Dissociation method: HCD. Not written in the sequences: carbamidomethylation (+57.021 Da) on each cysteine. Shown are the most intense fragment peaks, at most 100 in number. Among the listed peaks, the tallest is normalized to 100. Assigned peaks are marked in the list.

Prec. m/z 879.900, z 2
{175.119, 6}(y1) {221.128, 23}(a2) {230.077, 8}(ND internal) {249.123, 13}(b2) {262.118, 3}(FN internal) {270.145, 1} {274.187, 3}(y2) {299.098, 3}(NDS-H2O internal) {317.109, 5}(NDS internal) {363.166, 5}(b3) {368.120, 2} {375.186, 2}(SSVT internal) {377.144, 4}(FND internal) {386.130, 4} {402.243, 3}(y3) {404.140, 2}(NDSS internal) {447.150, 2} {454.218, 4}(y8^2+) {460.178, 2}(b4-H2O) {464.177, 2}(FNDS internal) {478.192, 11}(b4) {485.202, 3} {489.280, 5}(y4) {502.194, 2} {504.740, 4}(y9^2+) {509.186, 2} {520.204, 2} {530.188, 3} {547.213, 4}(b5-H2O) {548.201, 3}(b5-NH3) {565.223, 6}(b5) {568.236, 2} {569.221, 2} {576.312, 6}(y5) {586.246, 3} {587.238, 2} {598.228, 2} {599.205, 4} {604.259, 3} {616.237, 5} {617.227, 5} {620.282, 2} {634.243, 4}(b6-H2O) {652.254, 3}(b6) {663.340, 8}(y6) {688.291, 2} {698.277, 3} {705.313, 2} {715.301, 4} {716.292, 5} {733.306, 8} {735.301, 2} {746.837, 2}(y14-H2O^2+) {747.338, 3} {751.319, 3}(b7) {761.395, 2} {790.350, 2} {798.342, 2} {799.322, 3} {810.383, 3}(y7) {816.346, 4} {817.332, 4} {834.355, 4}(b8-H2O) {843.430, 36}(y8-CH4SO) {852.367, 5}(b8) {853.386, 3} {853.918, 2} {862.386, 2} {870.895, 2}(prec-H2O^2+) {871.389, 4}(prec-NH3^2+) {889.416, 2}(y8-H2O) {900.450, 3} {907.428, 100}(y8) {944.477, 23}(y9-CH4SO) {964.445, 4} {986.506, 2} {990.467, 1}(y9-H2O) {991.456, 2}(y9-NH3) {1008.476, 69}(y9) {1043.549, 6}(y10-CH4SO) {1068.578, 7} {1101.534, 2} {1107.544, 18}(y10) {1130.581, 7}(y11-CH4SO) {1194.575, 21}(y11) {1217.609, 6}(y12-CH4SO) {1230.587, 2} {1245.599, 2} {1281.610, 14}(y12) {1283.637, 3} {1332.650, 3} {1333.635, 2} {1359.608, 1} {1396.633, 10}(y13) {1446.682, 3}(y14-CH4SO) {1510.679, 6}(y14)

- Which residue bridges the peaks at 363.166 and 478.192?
  A difference of 115.026 is observed; it matches aspartate (D), residue mass 115.027.

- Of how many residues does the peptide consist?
  Residue count: 16.

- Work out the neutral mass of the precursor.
  First m/z − 1.00728, then × 2: 1757.785 Da.

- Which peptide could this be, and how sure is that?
    TFNDSSVTPM(ox)SSSQVR (confidence 99%)

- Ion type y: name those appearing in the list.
  y1, y2, y3, y4, y5, y6, y7, y8, y9, y10, y11, y12, y13 and y14.

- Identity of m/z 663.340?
  The peak at m/z 663.340 comes from y6, that is, the last 6 residues (SSSQVR), charge 1+.